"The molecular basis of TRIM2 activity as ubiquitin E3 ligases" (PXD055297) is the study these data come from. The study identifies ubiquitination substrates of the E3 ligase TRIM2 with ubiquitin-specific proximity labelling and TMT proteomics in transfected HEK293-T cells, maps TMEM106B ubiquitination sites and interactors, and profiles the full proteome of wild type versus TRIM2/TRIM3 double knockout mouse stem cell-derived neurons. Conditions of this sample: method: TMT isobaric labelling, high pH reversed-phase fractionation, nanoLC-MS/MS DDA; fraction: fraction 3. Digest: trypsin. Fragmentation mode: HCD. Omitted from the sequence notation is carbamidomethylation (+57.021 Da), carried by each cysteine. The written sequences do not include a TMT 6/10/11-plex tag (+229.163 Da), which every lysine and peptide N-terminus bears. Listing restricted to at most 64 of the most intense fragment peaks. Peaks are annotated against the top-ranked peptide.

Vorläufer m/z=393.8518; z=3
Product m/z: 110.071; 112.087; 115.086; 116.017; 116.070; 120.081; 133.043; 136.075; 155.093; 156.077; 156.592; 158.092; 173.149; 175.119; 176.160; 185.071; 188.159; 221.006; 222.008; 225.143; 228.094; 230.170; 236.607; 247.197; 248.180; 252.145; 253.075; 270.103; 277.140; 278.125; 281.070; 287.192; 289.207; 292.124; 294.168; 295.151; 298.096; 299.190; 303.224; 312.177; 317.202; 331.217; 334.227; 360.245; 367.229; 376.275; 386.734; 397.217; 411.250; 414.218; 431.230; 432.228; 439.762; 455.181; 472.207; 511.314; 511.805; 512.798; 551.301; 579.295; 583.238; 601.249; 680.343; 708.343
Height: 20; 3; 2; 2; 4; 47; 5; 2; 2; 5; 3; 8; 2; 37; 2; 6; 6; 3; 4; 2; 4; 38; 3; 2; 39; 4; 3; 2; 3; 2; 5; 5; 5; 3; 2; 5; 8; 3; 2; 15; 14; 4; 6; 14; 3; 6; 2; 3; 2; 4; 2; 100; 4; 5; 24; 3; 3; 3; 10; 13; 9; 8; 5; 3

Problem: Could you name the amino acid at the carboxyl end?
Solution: It is arginine (R).

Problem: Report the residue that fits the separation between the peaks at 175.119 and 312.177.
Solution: A residue mass of 137.059, that of histidine (H), matches the observed gap of 137.058.

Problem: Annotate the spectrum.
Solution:
175.12 y(1) +R
312.18 y(2) +H
156.59 y(2)++
472.21 y(3) +C
236.61 y(3)++
601.25 y(4) +E
317.20 b(1) +S
432.23 b(2) +D
579.30 b(3) +F
708.34 b(4) +E
158.09 y(1)-NH3
294.17 y(2)-H2O
295.15 y(2)-NH3
455.18 y(3)-NH3
228.09 y(3)-NH3++
583.24 y(4)-H2O
292.12 y(4)-H2O++
414.22 b(2)-H2O
289.21 a(1)
551.30 a(3)
680.34 a(4)
270.10 int. CH-CO
298.10 int. CH
110.07 imm. H
112.09 imm. R-NH3
120.08 imm. F
133.04 imm. C(cam)
230.17 cleaved tag

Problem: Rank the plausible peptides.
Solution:
#1 SDFECHR (prob. 99%)

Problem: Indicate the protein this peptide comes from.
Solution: Protein disulfide isomerase CRELD1 (CRELD1, Q96HD1, Homo sapiens), residues 101 to 107; the same sequence is also encoded elsewhere (other genes: 1).

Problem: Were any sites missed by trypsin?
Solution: None were missed.

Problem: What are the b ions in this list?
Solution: b1, b2, b3 and b4.

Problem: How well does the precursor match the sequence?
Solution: With a calculated m/z of 393.8520, the error comes to -0.5 ppm.